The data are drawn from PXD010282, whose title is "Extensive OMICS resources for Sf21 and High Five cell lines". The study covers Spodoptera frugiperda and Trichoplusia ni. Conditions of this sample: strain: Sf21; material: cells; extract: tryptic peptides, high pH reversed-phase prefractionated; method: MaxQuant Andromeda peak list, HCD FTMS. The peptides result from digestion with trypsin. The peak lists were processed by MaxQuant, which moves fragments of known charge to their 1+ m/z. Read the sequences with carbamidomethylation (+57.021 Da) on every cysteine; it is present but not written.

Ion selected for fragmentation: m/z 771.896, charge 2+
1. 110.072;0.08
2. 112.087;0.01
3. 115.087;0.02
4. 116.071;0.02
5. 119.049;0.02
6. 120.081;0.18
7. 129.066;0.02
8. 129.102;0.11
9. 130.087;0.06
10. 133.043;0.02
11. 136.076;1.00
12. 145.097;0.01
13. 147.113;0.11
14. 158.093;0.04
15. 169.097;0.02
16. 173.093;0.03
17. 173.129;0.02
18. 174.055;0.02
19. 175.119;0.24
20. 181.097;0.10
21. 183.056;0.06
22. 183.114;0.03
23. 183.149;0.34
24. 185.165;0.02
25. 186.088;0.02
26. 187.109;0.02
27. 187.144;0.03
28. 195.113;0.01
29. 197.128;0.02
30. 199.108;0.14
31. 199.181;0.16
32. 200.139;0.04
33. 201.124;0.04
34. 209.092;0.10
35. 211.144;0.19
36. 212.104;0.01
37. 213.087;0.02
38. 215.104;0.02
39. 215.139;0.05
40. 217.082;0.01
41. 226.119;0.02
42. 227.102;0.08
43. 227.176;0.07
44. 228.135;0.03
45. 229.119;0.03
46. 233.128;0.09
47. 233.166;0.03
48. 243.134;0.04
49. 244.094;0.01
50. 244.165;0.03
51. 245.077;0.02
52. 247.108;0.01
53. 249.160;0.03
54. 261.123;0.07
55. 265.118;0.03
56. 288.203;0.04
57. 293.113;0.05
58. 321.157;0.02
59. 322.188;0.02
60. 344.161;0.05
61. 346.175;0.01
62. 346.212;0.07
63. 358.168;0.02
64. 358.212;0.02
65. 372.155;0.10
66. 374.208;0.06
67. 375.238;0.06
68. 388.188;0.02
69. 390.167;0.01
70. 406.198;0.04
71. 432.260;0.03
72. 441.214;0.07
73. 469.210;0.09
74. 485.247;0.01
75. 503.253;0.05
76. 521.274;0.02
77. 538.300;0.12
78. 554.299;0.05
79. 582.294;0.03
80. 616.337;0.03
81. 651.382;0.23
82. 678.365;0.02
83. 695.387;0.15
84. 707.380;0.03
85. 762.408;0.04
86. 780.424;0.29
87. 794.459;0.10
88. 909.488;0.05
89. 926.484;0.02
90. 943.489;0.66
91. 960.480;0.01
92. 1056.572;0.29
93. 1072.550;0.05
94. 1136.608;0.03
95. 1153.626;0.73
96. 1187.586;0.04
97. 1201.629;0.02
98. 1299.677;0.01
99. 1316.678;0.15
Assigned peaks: 175.119 [y1], 288.203 [y2], 375.238 [y3], 538.300 [y4], 651.382 [y5], 780.424 [y6], 943.489 [y7], 1056.572 [y8], 1153.626 [y9], 1316.678 [y10], 707.380 [y11(2+)], 227.102 [b2], 390.167 [b3], 158.093 [y1-NH3], 358.212 [y3-NH3], 521.274 [y4-NH3], 762.408 [y6-H2O], 1136.608 [y9-NH3], 1299.677 [y10-NH3], 209.092 [b2-H2O], 372.155 [b3-H2O], 469.210 [b4-H2O], 582.294 [b5-H2O], 199.108 [a2], 173.129 [internal SL-CO], 183.114 [internal SL-H2O], 183.149 [internal PL-CO], 201.124 [internal SL], 211.144 [internal PL], 215.139 [internal EL-CO], 233.128 [internal PY-CO], 243.134 [internal EL], 261.123 [internal PY], 265.118 [internal YE-CO], 293.113 [internal YE], 374.208 [internal YPL], 388.188 [internal LYE-H2O], 406.198 [internal LYE], 503.253 [internal PLYE], 616.337 [internal PLYEL], 112.087 [imm. R-NH3], 136.076 [imm. Y]
Interpretation: EPYPLYELYSLR
Confidence in the match: very high, 99%
Mods: none; Monoisotopic mass: 1541.7766 Da; Share of listed intensity explained: 71%; Backbone bonds with an ion: 11 of 11; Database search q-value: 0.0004; Neutral mass: 1541.777 Da; Residues the ladder does not order: none